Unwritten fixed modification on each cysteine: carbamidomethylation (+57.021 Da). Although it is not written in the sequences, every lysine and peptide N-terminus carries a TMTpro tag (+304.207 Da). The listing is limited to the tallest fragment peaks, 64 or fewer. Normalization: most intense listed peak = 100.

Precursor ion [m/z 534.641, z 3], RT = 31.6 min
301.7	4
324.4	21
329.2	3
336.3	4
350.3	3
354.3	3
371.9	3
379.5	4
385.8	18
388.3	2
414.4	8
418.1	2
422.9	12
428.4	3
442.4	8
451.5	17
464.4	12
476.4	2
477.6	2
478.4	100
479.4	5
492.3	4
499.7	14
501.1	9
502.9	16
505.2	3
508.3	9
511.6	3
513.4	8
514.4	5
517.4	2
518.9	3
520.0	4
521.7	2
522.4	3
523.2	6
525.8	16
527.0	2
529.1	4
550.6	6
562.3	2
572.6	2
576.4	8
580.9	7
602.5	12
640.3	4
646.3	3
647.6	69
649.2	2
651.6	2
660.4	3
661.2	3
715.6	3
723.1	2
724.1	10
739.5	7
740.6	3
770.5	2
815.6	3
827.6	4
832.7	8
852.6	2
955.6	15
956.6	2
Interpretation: HCPAGQPVK (confidence 0.99)
Modified residues: only the fixed ones; Chemical formula: C58[13C]14H118N16[15N]4O18S; Explained intensity: 57%; Species: Mus musculus; Neutral mass: 1600.901 Da
Peak labels:
m/z 451.5: y1
m/z 550.6: y2
m/z 647.6: y3
m/z 324.4: y3++
m/z 832.7: y5
m/z 501.1: y7++
m/z 442.4: b1
m/z 602.5: b2
m/z 770.5: b4
m/z 385.8: b4++
m/z 827.6: b5
m/z 955.6: b6
m/z 478.4: b6++
m/z 576.4: b8++
m/z 414.4: a1 or b5++
m/z 956.6: b6 isotope

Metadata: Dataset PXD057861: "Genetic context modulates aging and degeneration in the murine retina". The sample was prepared from Mus musculus. Proteomics part of a multi-omics study of retinal aging across nine genetically diverse mouse strains (C57BL/6J, 129S1/SvImJ, NZO/HlLtJ, WSB/EiJ, CAST/EiJ, PWK/PhJ, NOD/ShiLtJ, A/J, BALB/cJ) at 4, 12 and 18+ months in both sexes. Retinal samples were randomized into TMTpro 16-plex multiplexes with a pooled carrier channel, so each run mixes strains and ages. Conditions of this sample: material: retina; mixed conditions: nine mouse strains at 4, 12 and 18 months, both sexes, plus pooled carrier channel. Digest: trypsin. The measurements used Orbitrap Eclipse as the mass spectrometer and CID for fragmentation. Low-resolution MS/MS; allow 0.5 m/z on fragment masses.